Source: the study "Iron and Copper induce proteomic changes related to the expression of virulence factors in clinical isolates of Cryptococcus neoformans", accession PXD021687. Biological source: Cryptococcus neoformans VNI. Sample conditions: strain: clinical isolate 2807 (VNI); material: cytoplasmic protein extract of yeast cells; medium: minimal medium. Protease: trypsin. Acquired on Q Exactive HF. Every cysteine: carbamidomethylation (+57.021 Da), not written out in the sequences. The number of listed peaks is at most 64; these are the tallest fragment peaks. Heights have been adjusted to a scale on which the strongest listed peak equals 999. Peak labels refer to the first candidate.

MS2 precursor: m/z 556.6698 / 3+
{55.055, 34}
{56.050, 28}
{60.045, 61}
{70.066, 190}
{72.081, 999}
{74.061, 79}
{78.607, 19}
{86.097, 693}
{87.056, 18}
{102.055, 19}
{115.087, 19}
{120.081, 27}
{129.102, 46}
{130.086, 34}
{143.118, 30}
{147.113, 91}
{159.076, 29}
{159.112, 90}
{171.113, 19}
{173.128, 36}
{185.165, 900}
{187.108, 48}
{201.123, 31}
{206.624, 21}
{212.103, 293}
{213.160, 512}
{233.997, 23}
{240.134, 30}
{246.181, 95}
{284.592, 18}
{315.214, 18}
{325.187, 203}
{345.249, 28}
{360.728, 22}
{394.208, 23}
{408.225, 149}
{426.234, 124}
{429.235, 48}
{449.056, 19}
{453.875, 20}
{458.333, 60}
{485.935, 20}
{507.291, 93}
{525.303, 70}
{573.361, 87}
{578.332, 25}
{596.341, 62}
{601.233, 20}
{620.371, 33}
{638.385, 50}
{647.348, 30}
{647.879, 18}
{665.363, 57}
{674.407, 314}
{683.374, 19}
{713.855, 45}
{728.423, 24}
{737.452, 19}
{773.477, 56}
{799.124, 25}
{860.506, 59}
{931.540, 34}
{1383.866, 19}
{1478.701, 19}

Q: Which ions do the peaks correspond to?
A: 60.045 S immonium, 70.066 P immonium, 72.081 V immonium, 74.061 y1++, 86.097 L/I immonium, 87.056 N immonium, 129.102 y1-H2O, 130.086 y1-NH3, 143.118 internal-VA-CO, 147.113 y1, 159.076 internal-AS, 159.112 internal-SV-CO, 171.113 internal-VA, 173.128 y3++, 185.165 a2, 187.108 internal-SV, 201.123 internal-TV, 212.103 internal-PN, 213.160 b2, 246.181 y2, 325.187 internal-PNL, 345.249 y3, 426.234 internal-PNLT, 429.235 internal-VTDL, 458.333 y4, 525.303 internal-PNLTV, 573.361 y5, 596.341 internal-PNLTVA, 620.371 b6-H2O, 638.385 b6, 674.407 y6, 728.423 y14++, 737.452 b7, 773.477 y7, 860.506 y8, 931.540 y9

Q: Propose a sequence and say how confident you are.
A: LVPNLTVASVTDLVVK [0.85]; else LVPNTLVASVTDLVVK [0.10]
The peaks leave doubt about the order of one residue pair.

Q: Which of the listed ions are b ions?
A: b2, b6 and b7.